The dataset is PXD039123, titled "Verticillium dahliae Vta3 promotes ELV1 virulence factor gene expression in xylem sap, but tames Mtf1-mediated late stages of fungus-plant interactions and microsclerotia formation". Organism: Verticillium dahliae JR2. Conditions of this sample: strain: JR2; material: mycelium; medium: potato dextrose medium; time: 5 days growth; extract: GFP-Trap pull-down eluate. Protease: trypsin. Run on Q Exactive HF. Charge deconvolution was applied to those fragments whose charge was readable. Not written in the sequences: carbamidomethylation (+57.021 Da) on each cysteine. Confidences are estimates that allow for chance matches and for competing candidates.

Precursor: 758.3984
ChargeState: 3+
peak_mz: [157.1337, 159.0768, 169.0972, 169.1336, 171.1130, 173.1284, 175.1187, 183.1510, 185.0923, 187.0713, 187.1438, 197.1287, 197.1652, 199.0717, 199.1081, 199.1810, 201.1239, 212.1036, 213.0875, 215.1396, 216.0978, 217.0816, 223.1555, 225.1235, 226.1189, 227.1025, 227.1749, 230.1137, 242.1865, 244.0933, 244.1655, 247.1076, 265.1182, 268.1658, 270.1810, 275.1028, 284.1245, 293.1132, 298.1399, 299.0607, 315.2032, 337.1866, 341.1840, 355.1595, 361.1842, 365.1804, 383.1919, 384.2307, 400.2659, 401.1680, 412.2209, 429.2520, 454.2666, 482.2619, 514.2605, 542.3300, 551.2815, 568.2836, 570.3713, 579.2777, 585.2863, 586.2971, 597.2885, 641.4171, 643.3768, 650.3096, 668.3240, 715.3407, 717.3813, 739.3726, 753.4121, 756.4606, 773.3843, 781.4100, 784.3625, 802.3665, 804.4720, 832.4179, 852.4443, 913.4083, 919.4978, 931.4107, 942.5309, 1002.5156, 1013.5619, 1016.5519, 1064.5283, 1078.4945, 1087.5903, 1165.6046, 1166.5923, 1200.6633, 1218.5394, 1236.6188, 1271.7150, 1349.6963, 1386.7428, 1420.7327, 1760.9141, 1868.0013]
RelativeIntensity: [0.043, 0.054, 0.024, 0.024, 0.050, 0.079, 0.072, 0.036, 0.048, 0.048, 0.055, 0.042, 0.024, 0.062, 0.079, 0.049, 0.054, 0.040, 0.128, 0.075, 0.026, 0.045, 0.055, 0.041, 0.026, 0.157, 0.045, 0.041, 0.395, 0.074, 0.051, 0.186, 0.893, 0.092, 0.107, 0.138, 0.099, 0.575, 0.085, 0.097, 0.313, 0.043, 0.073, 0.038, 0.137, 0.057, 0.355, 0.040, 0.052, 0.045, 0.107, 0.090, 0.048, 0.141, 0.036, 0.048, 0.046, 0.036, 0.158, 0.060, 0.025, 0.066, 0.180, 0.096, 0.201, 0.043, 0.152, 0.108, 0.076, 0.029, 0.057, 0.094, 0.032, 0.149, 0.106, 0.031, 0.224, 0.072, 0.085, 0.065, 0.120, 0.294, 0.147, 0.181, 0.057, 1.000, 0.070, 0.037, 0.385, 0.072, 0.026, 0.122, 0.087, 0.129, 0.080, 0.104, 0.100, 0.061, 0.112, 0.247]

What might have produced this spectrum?
EYLPGLDVDALAPDYAGIRPK (0.99)

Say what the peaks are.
{"244.17": "y(2)", "265.12": "a(2)", "268.17": "int. LPG", "275.10": "b(2)-H2O", "284.12": "int. APD", "293.11": "b(2)", "383.19": "int. PGLD", "400.27": "y(3)", "401.17": "int. DVDA", "482.26": "int. PGLDV", "570.37": "y(5)", "597.29": "int. PGLDVD", "804.47": "y(7)", "919.50": "y(8)", "1016.55": "y(9)", "1087.59": "y(10)", "1200.66": "y(11)", "1271.72": "y(12)", "1386.74": "y(13)", "1868.00": "y(18)"}